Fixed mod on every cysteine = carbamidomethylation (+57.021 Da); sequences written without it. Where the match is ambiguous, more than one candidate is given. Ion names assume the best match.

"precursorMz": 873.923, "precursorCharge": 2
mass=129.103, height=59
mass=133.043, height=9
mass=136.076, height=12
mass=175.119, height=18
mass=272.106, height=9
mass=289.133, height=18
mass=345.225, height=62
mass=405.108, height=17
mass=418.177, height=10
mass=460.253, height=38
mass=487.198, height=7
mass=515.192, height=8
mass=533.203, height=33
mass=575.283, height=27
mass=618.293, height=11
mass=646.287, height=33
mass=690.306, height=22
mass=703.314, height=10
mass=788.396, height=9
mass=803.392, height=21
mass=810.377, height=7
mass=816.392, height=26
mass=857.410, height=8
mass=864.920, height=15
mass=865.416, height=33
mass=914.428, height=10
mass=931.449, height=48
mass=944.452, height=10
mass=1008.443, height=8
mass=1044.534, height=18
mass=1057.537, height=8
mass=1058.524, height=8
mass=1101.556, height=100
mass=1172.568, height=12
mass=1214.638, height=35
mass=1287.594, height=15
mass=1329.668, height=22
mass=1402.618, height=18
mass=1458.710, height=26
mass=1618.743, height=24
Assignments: 175.119: y1 +R, 345.225: y3 +GI, 460.253: y4 +D, 575.283: y5 +D, 690.306: y6 +D, 803.392: y7 +I, 931.449: y8 +Q, 1044.534: y9 +I, 1101.556: y10 +G, 1214.638: y11 +I, 1329.668: y12 +D, 1458.710: y13 +E, 1618.743: y14 +C, 289.133: b2 +KC, 418.177: b3 +E, 533.203: b4 +D, 646.287: b5 +I, 703.314: b6 +G, 816.392: b7 +I, 944.452: b8 +Q, 1057.537: b9 +I, 1172.568: b10 +D, 1287.594: b11 +D, 1402.618: b12 +D, 914.428: y8-NH3, 272.106: b2-NH3, 515.192: b4-H2O, 618.293: a5, 788.396: a7, 864.920: p-H2O 2+, 865.416: p-NH3 2+, 405.108: int. CED, 133.043: immonium C(cam)
Peptide: KCEDIGIQIDDDGIR
Match confidence: almost certain, 99%
Also possible: none
Modifications: only the fixed ones
Elemental formula: C71H119N21O28S
Share of listed intensity explained: 88%
Measured neutral mass: 1745.831 Da
Cleavage: one end was not made by the enzyme
Order taken from the database: G13-I14

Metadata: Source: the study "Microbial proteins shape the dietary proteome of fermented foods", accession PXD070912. Recorded for this sample: material: tempeh; extract: SDS lysate, S-Trap tryptic peptides. Peptides were produced with trypsin as the protease. The instrument in this experiment was Orbitrap Exploris 480; ions were fragmented by HCD.